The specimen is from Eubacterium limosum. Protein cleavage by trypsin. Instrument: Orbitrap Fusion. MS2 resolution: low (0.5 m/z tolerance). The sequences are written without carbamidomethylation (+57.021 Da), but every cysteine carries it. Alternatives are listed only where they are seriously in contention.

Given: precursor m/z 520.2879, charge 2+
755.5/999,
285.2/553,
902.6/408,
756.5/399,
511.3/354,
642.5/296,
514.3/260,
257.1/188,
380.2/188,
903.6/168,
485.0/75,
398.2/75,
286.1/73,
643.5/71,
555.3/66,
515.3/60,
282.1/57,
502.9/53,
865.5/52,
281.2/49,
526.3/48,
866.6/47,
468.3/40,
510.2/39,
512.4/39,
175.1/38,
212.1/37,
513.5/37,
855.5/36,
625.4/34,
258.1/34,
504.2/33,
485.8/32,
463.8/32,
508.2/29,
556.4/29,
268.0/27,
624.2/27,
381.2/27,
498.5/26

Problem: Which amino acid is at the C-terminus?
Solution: Arginine, i.e. R.

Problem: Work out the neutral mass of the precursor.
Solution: By the relation M = (m/z − 1.00728) × 2, M is 1038.561 Da.

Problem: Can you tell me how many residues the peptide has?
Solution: The peptide is 8 residues long.

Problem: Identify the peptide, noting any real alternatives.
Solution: HFLQPIER
Chance of being right: 99%

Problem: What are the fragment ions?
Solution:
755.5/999 y6,
285.2/553 b2,
902.6/408 y7,
756.5/399 y6 isotope,
511.3/354 p-H2O++,
642.5/296 y5,
514.3/260 y4,
257.1/188 a2,
380.2/188 b3-H2O,
903.6/168 y7 isotope,
485.0/75 n/a,
398.2/75 b3,
286.1/73 n/a,
643.5/71 y5 isotope,
555.3/66 n/a,
515.3/60 y4 isotope,
282.1/57 n/a,
502.9/53 n/a,
865.5/52 b7,
281.2/49 n/a,
526.3/48 b4,
866.6/47 n/a,
468.3/40 n/a,
510.2/39 n/a,
512.4/39 n/a,
175.1/38 y1,
212.1/37 n/a,
513.5/37 n/a,
855.5/36 n/a,
625.4/34 y5-NH3,
258.1/34 n/a,
504.2/33 n/a,
485.8/32 n/a,
463.8/32 n/a,
508.2/29 n/a,
556.4/29 n/a,
268.0/27 n/a,
624.2/27 n/a,
381.2/27 n/a,
498.5/26 n/a

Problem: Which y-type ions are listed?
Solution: y1, y4, y5, y6 and y7.

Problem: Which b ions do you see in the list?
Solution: b2, b3, b4 and b7.

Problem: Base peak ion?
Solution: The m/z 755.5 peak is y6, meaning the last 6 residues (LQPIER), charge 1+.

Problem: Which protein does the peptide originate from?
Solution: Phospholipase C/D domain-containing protein (B2M23_02305, A0AAC9QRM0), residues 217 to 224 (other genes whose proteins hold it: 2).